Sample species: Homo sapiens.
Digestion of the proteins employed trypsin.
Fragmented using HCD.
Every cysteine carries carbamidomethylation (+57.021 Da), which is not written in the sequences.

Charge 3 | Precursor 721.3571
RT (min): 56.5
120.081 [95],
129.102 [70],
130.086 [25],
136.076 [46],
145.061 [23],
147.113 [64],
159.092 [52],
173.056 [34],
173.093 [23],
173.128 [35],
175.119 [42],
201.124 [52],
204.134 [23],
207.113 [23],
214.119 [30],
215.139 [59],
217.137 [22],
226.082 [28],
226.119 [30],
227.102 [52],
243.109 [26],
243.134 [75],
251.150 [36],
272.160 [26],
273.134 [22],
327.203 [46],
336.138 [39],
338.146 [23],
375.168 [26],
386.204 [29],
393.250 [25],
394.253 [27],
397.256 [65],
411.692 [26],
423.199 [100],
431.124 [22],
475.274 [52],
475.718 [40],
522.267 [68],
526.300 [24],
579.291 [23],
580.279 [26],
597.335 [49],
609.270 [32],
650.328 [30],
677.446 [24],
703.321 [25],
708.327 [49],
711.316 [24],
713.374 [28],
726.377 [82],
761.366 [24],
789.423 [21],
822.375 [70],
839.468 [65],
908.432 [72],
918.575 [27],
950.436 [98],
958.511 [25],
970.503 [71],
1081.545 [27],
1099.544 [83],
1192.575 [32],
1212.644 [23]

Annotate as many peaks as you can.
y1-H2O = 129.102, y1-NH3 = 130.086, a1 = 145.061, y1 = 147.113, b1 = 173.056, int IE-CO = 215.139, int NQ = 243.109, int IE = 243.134, int LH = 251.150, int AEH = 338.146, y3 = 397.256, b7 2+ = 411.692, b3 = 423.199, b8 2+ = 475.718, b4 = 522.267, y4 = 526.300, b5 = 579.291, y5 = 597.335, b6 = 708.327, y6 = 726.377, b7 = 822.375, y7 = 839.468, b8 = 950.436, y8 = 970.503, y9-H2O = 1081.545, y9 = 1099.544, b10 = 1192.575, y10 = 1212.644

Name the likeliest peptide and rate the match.
(+43.01)-ELHVGENQIEMLEAEHLK [0.99]

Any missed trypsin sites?
Missed sites: 0.

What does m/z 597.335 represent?
Assignment for m/z 597.335: y5, i.e. the last 5 residues (AEHLK), charge 1+.